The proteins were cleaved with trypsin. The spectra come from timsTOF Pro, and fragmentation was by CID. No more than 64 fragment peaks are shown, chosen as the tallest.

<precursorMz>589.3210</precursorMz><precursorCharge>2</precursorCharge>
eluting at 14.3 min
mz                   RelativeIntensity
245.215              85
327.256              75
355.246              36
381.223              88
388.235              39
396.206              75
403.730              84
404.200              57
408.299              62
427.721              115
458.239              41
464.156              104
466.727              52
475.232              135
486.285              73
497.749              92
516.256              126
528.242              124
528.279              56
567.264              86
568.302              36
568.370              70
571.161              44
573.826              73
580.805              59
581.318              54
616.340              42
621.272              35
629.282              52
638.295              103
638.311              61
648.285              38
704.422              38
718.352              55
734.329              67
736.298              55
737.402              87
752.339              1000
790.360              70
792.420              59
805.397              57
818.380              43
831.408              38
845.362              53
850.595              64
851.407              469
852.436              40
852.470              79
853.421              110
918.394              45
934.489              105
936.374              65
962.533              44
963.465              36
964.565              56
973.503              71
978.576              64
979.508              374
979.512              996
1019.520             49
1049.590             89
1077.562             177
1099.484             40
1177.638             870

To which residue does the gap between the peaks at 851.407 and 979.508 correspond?
Gap 128.101: lysine (K), residue mass 128.095.

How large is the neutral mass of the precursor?
The calculation (m/z − 1.00728) × 2 returns 1176.627 Da.

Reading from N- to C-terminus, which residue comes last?
It is arginine (R).

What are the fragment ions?
475.23: y4
638.30: y5
752.34: y6
851.41: y7
979.51: y8
621.27: y5-NH3
734.33: y6-H2O
408.30: b4-H2O
580.81: parent-NH3++
1177.64: parent

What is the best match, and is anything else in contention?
{"VVKVNYANDR": "99%"}

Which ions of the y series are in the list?
y4, y5, y6, y7 and y8.

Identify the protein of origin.
Glycine-rich RNA-binding protein 3, mitochondrial (RBG3, Q9FNR1), residues 110 to 119 (other genes whose proteins hold it: 1).

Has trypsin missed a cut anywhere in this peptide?
1 left uncut: after K3.